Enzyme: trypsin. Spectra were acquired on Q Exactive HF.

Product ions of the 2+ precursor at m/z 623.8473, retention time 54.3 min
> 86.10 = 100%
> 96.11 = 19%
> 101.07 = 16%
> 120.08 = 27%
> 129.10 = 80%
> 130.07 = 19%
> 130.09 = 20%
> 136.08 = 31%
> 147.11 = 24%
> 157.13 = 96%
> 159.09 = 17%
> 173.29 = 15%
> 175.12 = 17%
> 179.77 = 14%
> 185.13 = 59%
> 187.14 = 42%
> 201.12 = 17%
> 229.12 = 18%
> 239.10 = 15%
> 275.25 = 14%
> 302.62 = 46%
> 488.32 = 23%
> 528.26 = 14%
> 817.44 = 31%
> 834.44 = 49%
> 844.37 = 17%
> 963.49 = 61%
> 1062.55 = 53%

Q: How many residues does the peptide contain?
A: Residue count: 11.

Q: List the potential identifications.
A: AIVESQMLSLR
Estimated confidence: near certain
Not ruled out: -

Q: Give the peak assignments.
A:
m/z 86.10: Imm-L/I
m/z 101.07: Imm-Q
m/z 157.13: a2
m/z 175.12: y1
m/z 185.13: b2
m/z 201.12: int. LS
m/z 229.12: int. VE
m/z 488.32: y4
m/z 834.44: y7
m/z 963.49: y8
m/z 1062.55: y9

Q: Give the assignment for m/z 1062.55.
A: m/z 1062.55, ion y9, the last 9 residues (VESQMLSLR), charge 1+.

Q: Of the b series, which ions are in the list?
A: b2.